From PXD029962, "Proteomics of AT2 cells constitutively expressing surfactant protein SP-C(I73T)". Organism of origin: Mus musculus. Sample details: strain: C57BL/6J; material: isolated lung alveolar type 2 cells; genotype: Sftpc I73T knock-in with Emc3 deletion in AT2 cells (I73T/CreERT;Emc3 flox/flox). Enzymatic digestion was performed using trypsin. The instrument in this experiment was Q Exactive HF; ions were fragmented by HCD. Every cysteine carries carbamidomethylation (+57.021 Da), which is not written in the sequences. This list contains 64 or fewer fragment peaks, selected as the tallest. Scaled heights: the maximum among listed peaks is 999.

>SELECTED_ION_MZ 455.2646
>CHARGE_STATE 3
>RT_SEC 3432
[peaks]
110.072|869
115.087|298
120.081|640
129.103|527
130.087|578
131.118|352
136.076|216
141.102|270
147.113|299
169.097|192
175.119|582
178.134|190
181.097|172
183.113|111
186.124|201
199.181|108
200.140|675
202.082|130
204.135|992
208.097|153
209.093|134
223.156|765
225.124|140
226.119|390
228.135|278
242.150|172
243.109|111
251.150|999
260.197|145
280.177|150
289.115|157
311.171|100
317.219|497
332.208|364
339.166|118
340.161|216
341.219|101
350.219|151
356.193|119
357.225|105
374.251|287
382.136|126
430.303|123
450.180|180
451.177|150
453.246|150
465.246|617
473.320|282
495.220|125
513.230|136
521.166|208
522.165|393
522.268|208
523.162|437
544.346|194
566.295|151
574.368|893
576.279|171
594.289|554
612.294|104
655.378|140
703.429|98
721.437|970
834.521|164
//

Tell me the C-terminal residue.
R (arginine).

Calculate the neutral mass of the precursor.
It comes to 1362.772 Da, via (m/z − 1.00728) × 3.

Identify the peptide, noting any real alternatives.
LQSSNIFTVAKR
Confidence in the match: near certain

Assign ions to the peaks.
120.081 = F immonium, 175.119 = y1, 225.124 = b2-NH3, 242.150 = b2, 289.115 = int. SSN, 311.171 = b3-H2O, 357.225 = y3-NH3, 374.251 = y3, 473.320 = y4, 513.230 = b5-NH3, 574.368 = y5, 703.429 = y6-H2O, 721.437 = y6, 834.521 = y7

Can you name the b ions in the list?
b2.

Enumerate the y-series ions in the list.
y1, y3, y4, y5, y6 and y7.

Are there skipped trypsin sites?
Cleavage was missed after K11, for a total of 1.

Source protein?
AP-1 complex subunit beta-1 (Ap1b1, O35643), residues 874 to 885.